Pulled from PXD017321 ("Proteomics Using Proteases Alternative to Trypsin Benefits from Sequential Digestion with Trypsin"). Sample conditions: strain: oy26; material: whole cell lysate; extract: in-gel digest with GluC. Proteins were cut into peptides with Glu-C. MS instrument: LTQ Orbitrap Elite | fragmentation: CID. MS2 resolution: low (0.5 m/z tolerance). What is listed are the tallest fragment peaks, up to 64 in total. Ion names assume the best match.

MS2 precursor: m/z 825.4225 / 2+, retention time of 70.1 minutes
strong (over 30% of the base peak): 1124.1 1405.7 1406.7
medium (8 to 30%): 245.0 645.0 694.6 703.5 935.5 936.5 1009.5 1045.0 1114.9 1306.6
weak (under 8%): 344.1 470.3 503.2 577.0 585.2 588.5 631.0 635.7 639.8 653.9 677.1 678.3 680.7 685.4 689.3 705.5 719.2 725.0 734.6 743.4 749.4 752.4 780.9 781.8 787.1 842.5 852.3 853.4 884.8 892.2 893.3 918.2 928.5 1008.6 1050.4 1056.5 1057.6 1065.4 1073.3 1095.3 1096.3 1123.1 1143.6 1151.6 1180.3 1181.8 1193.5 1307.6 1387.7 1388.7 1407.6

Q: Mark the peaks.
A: 1405.7 [b13] | 1406.7 [b13 isotope] | 245.0 [y2] | 703.5 [b13++] | 1306.6 [b12] | 645.0 [b12-H2O++] | 344.1 [y3] | 1307.6 [b12 isotope] | 1056.5 [b10] | 1388.7 [b13-NH3] | 1387.7 [b13-H2O] | 928.5 [b9] | 1065.4 [y9] | 585.2 [b6] | 1143.6 [b11] | 1057.6 [b10 isotope]

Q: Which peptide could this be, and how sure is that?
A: VLTGVDSKQQSYVPE
ID confidence: very strong, 99%
Competing matches: none

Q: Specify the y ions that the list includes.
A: y2, y3 and y9.

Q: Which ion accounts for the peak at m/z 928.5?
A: The peak at m/z 928.5 comes from b9, that is, the first 9 residues (VLTGVDSKQ), charge 1+.

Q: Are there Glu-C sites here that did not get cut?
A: The peptide contains none.

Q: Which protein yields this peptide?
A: Putative holocytochrome-c synthase (SPBC26H8.12, O74794), residues 140 to 154.